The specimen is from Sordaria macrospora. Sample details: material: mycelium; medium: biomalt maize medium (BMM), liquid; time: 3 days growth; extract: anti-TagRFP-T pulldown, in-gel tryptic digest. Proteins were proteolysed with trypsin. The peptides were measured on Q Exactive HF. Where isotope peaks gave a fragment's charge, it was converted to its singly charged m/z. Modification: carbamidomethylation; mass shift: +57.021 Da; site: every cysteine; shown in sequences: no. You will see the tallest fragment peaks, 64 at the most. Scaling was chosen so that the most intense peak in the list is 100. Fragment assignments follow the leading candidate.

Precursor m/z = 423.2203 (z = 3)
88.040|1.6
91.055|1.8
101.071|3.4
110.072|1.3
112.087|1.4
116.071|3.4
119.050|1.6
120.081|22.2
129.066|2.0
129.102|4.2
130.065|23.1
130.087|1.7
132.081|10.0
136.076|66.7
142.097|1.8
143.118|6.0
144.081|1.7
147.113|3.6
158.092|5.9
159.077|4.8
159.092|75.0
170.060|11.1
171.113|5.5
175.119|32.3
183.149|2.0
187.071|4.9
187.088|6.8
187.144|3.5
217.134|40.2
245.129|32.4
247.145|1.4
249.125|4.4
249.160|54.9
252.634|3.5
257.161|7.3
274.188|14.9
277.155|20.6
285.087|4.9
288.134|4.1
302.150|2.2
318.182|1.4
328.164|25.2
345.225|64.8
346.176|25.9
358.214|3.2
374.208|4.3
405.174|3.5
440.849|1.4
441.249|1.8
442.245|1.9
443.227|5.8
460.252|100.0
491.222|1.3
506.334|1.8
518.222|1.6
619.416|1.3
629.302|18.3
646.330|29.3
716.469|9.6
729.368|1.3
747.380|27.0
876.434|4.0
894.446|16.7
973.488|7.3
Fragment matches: 460.25 y(4) | 159.09 Imm-W | 136.08 Imm-Y | 345.23 y(3) | 249.16 a(2) | 217.13 int(PF-28) | 245.13 int(PF) | 175.12 y(1) | 646.33 y(5) | 747.38 y(6) | 346.18 int(PFT) | 328.16 int(PFT-18) | 120.08 Imm-F | 277.16 b(2) | 629.30 y(5)-17 | 894.45 y(7) | 274.19 y(2) | 973.49 y(8)-18 | 257.16 y(2)-17 | 143.12 int(AV-28) | 158.09 y(1)-17 | 443.23 y(4)-17 | 171.11 int(AV) | 187.07 int(DA) | 159.08 int(DA-28) | 249.13 int(FT) | 374.21 b(3) | 288.13 int(TW) | 876.43 y(7)-18 | 442.25 y(4)-18 | 88.04 Imm-D | 112.09 Imm-R-17 | 729.37 y(6)-18
Leading candidate: LYPFTWDAVR
Posterior probability: 99%
Other possibilities: n/a
Theoretical neutral mass: 1266.6397 Da
Precursor mass error: -0.5 ppm
Matched intensity: 86%
Bond coverage: 8 of 9
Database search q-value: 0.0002
Precursor neutral mass: 1266.639 Da